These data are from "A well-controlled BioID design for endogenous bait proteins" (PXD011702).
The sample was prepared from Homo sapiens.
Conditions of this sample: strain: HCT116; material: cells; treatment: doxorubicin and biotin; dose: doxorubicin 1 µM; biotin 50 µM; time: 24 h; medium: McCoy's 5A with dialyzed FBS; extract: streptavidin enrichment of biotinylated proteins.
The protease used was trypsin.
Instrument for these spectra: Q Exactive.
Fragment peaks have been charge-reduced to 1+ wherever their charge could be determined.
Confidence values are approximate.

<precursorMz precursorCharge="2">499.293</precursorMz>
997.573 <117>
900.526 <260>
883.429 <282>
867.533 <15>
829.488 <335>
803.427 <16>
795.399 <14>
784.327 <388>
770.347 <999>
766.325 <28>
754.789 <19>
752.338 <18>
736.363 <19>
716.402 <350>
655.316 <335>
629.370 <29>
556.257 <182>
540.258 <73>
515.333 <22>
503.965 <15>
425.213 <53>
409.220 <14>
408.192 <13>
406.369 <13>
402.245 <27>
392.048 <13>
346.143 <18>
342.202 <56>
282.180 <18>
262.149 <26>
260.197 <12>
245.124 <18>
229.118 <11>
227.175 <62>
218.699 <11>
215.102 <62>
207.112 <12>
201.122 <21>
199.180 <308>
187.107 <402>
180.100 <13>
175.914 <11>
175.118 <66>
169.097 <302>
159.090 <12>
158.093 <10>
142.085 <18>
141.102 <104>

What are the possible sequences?
PAISNILNR, 0.99

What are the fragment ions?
{"y(6)": 716.402, "y(7)": 829.488, "b(2)": 169.097, "y(8)": 900.526, "precursor": 997.573, "a(2)": 141.102, "y(1)": 175.118, "y(5)": 629.370, "y(3)": 402.245, "y(4)": 515.333, "b(3)": 282.180, "y(1)-NH3": 158.093}

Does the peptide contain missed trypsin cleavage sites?
None present.